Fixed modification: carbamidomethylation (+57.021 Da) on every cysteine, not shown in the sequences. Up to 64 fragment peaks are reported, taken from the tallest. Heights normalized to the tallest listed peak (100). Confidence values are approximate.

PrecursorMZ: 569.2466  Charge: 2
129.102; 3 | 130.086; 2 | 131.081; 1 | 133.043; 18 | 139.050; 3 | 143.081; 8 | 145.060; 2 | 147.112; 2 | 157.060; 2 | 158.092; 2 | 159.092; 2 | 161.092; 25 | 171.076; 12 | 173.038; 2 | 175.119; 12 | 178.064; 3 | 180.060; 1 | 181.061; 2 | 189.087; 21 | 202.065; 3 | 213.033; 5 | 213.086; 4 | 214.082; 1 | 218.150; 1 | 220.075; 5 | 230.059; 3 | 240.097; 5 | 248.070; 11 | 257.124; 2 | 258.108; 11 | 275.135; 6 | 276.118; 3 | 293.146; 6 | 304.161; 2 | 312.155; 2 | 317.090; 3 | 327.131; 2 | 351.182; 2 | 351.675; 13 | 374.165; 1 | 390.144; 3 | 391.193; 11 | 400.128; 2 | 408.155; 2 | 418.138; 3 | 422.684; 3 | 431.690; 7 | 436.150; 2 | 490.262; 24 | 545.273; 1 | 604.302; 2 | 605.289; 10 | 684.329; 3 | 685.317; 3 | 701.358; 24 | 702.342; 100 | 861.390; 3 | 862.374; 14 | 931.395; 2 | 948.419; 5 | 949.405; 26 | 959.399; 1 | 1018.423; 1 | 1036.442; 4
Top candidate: CSSTPDN(deam)LSR - probable
Modifications: deamidation on N7; Molecular formula: C43H72N14O20S; Calculated monoisotopic mass: 1136.4768 Da; Mass error: +1.6 ppm; Bond coverage: 5 of 9; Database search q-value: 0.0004; Protein match: Calmodulin-regulated spectrin-associated protein 1 (CAMSAP1, Q5T5Y3); Precursor neutral mass: 1136.479 Da
Identified fragments: y1 175.119, y4 490.262, y5 605.289, y6 702.342, y6++ 351.675, b2 248.070, b4 436.150, y1-NH3 158.092, y6-H2O 684.329, y6-NH3 685.317, b2-H2O 230.059, b3-H2O 317.090, b4-H2O 418.138, a1 133.043, a2 220.075, a4 408.155, int ST-CO 161.092, int ST-H2O 171.076, int ST 189.087, int PD 213.086, int SST-H2O 258.108, int SST 276.118

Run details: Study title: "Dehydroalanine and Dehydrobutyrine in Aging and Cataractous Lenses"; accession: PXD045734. Origin (species): Homo sapiens. Digested with trypsin. Data were collected with HCD fragmentation on Q Exactive.